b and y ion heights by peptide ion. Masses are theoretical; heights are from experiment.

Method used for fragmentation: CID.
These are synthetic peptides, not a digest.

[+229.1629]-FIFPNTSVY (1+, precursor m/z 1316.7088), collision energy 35
377.239 (int. 70) (b1)
490.323 (int. 360) (b2)
637.391 (int. 999) (b3)
680.325 (int. 130) (y6)
734.444 (int. 20) (b4)
827.393 (int. 170) (y7)
848.487 (int. 170) (b5)
940.477 (int. 30) (y8)
949.534 (int. 270) (b6)
1036.567 (int. 549) (b7)
1135.635 (int. 889) (b8)

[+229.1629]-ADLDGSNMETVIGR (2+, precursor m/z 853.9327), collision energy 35
301.207 (int. 50) (b1)
345.224 (int. 40) (y3)
416.234 (int. 390) (b2)
444.293 (int. 30) (y4)
529.318 (int. 100) (b3)
545.341 (int. 190) (y5)
644.345 (int. 869) (b4)
646.319 (int. 20) (y12++)
674.383 (int. 40) (y6)
701.367 (int. 70) (b5)
788.399 (int. 50) (b6)
805.424 (int. 110) (y7)
902.442 (int. 140) (b7)
919.467 (int. 40) (y8)
1006.499 (int. 30) (y9)
1033.482 (int. 90) (b8)
1063.520 (int. 999) (y10)
1162.525 (int. 160) (b9)
1178.547 (int. 160) (y11)
1263.572 (int. 60) (b10)
1291.631 (int. 330) (y12)
1362.641 (int. 50) (b11)
1406.658 (int. 100) (y13)
1475.725 (int. 30) (b12)
1532.746 (int. 40) (b13)

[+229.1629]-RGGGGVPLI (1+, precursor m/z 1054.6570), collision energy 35
342.239 (int. 70) (y3)
386.271 (int. 410) (b1)
443.293 (int. 50) (b2)
500.314 (int. 70) (b3)
555.350 (int. 20) (y6)
557.336 (int. 100) (b4)
614.357 (int. 420) (b5)
669.393 (int. 150) (y8)
713.426 (int. 789) (b6)
810.478 (int. 150) (b7)
923.562 (int. 999) (b8)

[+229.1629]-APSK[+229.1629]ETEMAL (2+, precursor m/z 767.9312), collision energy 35
301.207 (int. 250) (b1)
398.260 (int. 10) (b2)
485.292 (int. 30) (b3)
486.300 (int. 240) (b5++)
536.824 (int. 140) (b6++)
601.345 (int. 999) (b7++)
617.831 (int. 100) (y9++)
666.865 (int. 989) (b8++)
693.312 (int. 40) (y6)
702.384 (int. 999) (b9++)
842.550 (int. 20) (b4)
971.593 (int. 30) (b5)
1050.570 (int. 30) (y7)
1072.640 (int. 20) (b6)
1137.602 (int. 20) (y8)
1201.683 (int. 30) (b7)
1234.655 (int. 579) (y9)

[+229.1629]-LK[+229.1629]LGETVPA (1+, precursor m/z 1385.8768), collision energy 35
700.512 (int. 100) (b2)
813.596 (int. 80) (b3)
870.618 (int. 40) (b4)
999.660 (int. 220) (b5)
1043.630 (int. 50) (y8)
1100.708 (int. 430) (b6)
1199.776 (int. 999) (b7)
1296.829 (int. 20) (b8)

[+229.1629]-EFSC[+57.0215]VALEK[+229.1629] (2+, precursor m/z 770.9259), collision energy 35
359.213 (int. 589) (b1)
376.276 (int. 769) (y1)
505.318 (int. 659) (y2)
506.281 (int. 450) (b2)
593.313 (int. 300) (b3)
618.402 (int. 559) (y3)
689.440 (int. 999) (y4)
753.344 (int. 480) (b4)
788.508 (int. 320) (y5)
852.412 (int. 599) (b5)
923.449 (int. 659) (b6)
948.539 (int. 300) (y6)
1035.571 (int. 629) (y7)
1036.533 (int. 669) (b7)
1165.576 (int. 619) (b8)
1182.639 (int. 729) (y8)

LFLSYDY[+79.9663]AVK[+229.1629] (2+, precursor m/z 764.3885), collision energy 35
261.160 (int. 90) (b2)
374.244 (int. 90) (b3)
376.276 (int. 999) (y1)
461.276 (int. 60) (b4)
475.344 (int. 270) (y2)
534.254 (int. 90) (y6++)
546.381 (int. 220) (y3)
577.770 (int. 140) (y7++)
624.339 (int. 80) (b5)
634.312 (int. 500) (y8++)
707.846 (int. 40) (y9++)
739.366 (int. 140) (b6)
789.411 (int. 250) (y4)
904.438 (int. 430) (y5)
982.396 (int. 50) (b7)
1053.433 (int. 140) (b8)
1067.501 (int. 380) (y6)
1152.501 (int. 380) (b9)
1154.533 (int. 539) (y7)
1267.617 (int. 30) (y8)

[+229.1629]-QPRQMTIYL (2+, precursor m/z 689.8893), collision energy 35
295.165 (int. 80) (y2)
358.229 (int. 150) (b1)
370.224 (int. 20) (b4++)
435.745 (int. 40) (b5++)
455.282 (int. 20) (b2)
486.268 (int. 190) (b6++)
542.810 (int. 559) (b7++)
611.383 (int. 50) (b3)
624.342 (int. 999) (b8++)
640.337 (int. 10) (y5)
870.482 (int. 20) (b5)
971.529 (int. 70) (b6)
1021.550 (int. 320) (y8)
1084.614 (int. 180) (b7)
1247.677 (int. 10) (b8)

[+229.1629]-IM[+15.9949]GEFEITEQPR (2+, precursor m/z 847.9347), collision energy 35
272.172 (int. 133) (y2)
343.254 (int. 544) (b1)
400.230 (int. 843) (y3)
490.290 (int. 155) (b2)
529.273 (int. 333) (y4)
547.311 (int. 55) (b3)
574.783 (int. 111) (y9++)
630.321 (int. 389) (y5)
676.354 (int. 444) (b4)
743.405 (int. 999) (y6)
823.422 (int. 189) (b5)
872.447 (int. 189) (y7)
952.465 (int. 733) (b6)
1019.516 (int. 677) (y8)
1065.549 (int. 455) (b7)
1148.558 (int. 155) (y9)
1166.596 (int. 166) (b8)
1205.580 (int. 555) (y10)
1295.639 (int. 821) (b9)
1352.615 (int. 555) (y11)
1423.698 (int. 400) (b10)
1520.750 (int. 100) (b11)

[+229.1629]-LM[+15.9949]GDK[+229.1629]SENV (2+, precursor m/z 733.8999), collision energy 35
618.339 (int. 599) (b7++)
662.338 (int. 599) (b4)
675.360 (int. 799) (b8++)
805.462 (int. 999) (y5)

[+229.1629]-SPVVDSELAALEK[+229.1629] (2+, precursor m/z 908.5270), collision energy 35
317.202 (int. 240) (b1)
376.276 (int. 250) (y1)
414.255 (int. 10) (b2)
505.318 (int. 250) (y2)
513.323 (int. 190) (b3)
612.392 (int. 190) (b4)
618.402 (int. 310) (y3)
689.440 (int. 410) (y4)
727.419 (int. 999) (b5)
750.430 (int. 30) (y12++)
760.477 (int. 360) (y5)
814.451 (int. 80) (b6)
873.561 (int. 310) (y6)
943.493 (int. 290) (b7)
1002.603 (int. 110) (y7)
1056.578 (int. 220) (b8)
1089.635 (int. 999) (y8)
1127.615 (int. 280) (b9)
1198.652 (int. 230) (b10)
1204.662 (int. 330) (y9)
1303.731 (int. 180) (y10)
1311.736 (int. 130) (b11)
1402.799 (int. 30) (y11)
1440.778 (int. 160) (b12)
1499.852 (int. 480) (y12)

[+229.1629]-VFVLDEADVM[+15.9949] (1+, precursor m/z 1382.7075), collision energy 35
476.307 (int. 40) (b2)
575.375 (int. 80) (b3)
688.460 (int. 60) (b4)
803.486 (int. 350) (b5)
808.339 (int. 10) (y7)
932.529 (int. 200) (b6)
1003.566 (int. 190) (b7)
1054.476 (int. 20) (y9)
1118.593 (int. 689) (b8)
1217.661 (int. 999) (b9)

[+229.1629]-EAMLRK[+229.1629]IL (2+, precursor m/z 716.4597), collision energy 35
359.213 (int. 158) (b1)
415.741 (int. 18) (b5++)
430.250 (int. 53) (b2)
436.318 (int. 18) (y5++)
501.838 (int. 35) (y6++)
537.357 (int. 841) (y7++)
561.290 (int. 70) (b3)
594.370 (int. 701) (b6++)
602.444 (int. 263) (y3)
650.912 (int. 999) (b7++)
674.374 (int. 70) (b4)
758.545 (int. 35) (y4)
830.476 (int. 70) (b5)
871.629 (int. 53) (y5)
1002.669 (int. 53) (y6)
1073.707 (int. 158) (y7)